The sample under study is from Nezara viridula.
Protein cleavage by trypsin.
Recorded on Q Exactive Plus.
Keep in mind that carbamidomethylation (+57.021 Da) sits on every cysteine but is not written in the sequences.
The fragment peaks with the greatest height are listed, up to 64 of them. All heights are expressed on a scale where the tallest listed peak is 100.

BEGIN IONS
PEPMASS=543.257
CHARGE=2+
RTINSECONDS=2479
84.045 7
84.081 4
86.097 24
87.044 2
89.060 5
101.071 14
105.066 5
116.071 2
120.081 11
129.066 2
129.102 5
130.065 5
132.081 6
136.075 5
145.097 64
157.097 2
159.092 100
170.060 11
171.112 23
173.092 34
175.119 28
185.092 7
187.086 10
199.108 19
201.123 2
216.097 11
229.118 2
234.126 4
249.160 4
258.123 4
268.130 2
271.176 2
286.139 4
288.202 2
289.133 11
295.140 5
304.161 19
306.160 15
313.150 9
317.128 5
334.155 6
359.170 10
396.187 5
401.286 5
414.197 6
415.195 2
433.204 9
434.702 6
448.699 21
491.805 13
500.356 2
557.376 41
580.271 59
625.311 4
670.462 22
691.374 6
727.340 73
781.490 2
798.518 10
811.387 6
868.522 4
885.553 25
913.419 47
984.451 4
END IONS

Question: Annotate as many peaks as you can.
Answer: 175.119 y1 | 304.161 y2 | 433.204 y3 | 580.271 y4 | 727.340 y5 | 913.419 y6 | 984.451 y7 | 173.092 b2 | 359.170 b3 | 415.195 y3-H2O | 448.699 y6-NH3++ | 145.097 a2 | 258.123 int. AW | 306.160 int. WF-CO | 334.155 int. WF | 84.045 immonium E-H2O | 120.081 immonium F | 159.092 immonium W

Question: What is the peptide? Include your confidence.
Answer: TAWFFEER
Conf.: 99%

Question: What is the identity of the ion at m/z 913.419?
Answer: The identity of the m/z 913.419 peak is y6: the last 6 residues (WFFEER), charge 1+.

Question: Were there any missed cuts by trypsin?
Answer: None.